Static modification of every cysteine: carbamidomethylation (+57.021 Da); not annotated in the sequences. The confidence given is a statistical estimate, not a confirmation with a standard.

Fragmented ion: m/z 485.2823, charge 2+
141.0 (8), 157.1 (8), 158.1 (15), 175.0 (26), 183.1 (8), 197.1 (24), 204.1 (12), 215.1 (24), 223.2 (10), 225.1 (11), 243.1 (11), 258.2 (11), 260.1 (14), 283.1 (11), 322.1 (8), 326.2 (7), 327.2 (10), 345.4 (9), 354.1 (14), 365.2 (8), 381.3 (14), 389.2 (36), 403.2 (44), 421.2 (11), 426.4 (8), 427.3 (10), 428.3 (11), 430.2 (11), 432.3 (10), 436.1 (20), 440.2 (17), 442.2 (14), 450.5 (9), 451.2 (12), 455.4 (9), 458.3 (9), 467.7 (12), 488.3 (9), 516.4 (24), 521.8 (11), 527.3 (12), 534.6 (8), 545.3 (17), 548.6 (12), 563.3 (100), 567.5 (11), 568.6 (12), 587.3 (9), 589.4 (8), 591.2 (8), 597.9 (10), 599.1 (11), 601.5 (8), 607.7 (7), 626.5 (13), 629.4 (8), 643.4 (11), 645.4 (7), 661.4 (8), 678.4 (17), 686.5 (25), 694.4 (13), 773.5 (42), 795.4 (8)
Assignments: y1 +R (175.0), y3 +PM (403.2), y4 +I (516.4), y5 +L (629.4), y6 +G (686.5), y7 +S (773.5), b2 +VP (197.1), b6 (567.5), b8 +PM (795.4), y1-H2O (157.1), y1-NH3 (158.1), a5 (426.4)
Possible sequences:
* VPSGLIPMR [99%]
PTMs: none | Monoisotopic mass: 968.5477 Da | Precursor error: +2.4 ppm | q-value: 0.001 | Order not fixed by the main ion series: V1-P2, P7-M8

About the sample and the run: This sample is of Leishmania donovani origin. Sample conditions: strain: HU3; material: promastigote cells; time: mid-logarithmic growth phase; medium: RPMI with 10% fetal bovine serum and hemin. Protein cleavage by trypsin. MS used: LTQ Orbitrap Velos. The fragment scans are low resolution (about ±0.5 m/z).